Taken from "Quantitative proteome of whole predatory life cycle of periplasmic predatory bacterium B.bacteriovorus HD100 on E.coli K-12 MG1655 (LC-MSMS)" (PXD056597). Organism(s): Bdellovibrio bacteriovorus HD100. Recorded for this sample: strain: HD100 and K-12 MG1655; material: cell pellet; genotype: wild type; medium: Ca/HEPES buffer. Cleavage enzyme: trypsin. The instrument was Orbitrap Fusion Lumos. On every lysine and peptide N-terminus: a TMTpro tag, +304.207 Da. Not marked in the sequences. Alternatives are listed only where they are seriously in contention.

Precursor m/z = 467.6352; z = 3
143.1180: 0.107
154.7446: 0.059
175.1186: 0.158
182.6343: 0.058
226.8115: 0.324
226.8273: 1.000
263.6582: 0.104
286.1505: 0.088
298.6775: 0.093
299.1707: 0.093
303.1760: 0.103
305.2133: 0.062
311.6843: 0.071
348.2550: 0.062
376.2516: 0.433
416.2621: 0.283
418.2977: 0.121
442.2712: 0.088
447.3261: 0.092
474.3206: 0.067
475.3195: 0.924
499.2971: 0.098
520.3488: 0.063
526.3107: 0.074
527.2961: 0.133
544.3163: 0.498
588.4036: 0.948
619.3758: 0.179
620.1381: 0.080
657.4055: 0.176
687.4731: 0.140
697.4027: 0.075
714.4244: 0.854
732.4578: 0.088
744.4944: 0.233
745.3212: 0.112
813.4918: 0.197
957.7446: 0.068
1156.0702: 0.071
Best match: AVLVGIQLQR
Chance of being right: 99%
Formula: C57[13C]7H114N16[15N]2O16
Theoretical neutral mass: 1399.8836 Da
Matched intensity: 66%
Backbone bonds with an ion: 9 of 9
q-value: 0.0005
Protein match: GTPase HflX (hflX, Q6MIB6)
Position in protein: 9-18
Organism: Bdellovibrio bacteriovorus
Peak assignments: 588.40 = b3 | 475.32 = b2 | 714.42 = y6 | 544.32 = y4 | 376.25 = b1 | 416.26 = y3 | 744.49 = b5 | 813.49 = y7 | 657.41 = y5 | 175.12 = y1 | 687.47 = b4 | 527.30 = y4-17 | 303.18 = y2 | 299.17 = internal GIQ | 447.33 = a2 | 286.15 = y2-17 | 697.40 = y6-17 | 526.31 = y4-18 | 348.26 = a1 | 305.21 = tag ion